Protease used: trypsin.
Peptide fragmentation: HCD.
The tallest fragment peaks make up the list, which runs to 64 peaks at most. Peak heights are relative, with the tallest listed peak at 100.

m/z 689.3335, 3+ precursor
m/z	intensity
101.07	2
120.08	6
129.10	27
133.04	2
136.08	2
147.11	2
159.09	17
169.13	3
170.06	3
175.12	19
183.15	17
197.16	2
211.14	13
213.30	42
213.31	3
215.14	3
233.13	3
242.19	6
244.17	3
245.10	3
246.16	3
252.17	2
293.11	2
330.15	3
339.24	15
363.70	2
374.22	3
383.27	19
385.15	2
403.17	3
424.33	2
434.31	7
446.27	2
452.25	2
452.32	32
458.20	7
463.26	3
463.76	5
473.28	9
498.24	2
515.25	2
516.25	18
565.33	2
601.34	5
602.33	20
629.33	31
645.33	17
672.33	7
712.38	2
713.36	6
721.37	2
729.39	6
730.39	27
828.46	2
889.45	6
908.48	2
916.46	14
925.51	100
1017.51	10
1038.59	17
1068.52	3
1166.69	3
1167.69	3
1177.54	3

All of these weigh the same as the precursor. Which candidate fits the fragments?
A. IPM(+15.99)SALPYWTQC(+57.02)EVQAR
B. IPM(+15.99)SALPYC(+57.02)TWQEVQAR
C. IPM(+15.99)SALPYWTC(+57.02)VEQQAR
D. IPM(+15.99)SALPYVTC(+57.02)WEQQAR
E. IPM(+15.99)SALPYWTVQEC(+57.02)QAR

Option B. For the b and y ions, the match counts are 10 for A, 13 for B, 9 for C, 8 for D and 8 for E.

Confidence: 0.99
Labelled peaks: {"y1": 175.12, "y2": 246.16, "y3": 374.22, "y4": 473.28, "y5": 602.33, "y6": 730.39, "y7": 916.46, "y8": 1017.51, "y9": 1177.54, "b2": 211.14, "b5": 516.25, "b6": 629.33, "b8": 889.45, "y6-H2O": 712.38, "y6-NH3": 713.36, "b5-CH4SO": 452.25, "b5-H2O": 498.24, "b6-CH4SO": 565.33, "a2": 183.15, "a6": 601.34, "int. PM(+15.99)SA": 403.17, "imm Q": 101.07, "imm C(cam)": 133.04, "imm Y": 136.08, "imm W": 159.09}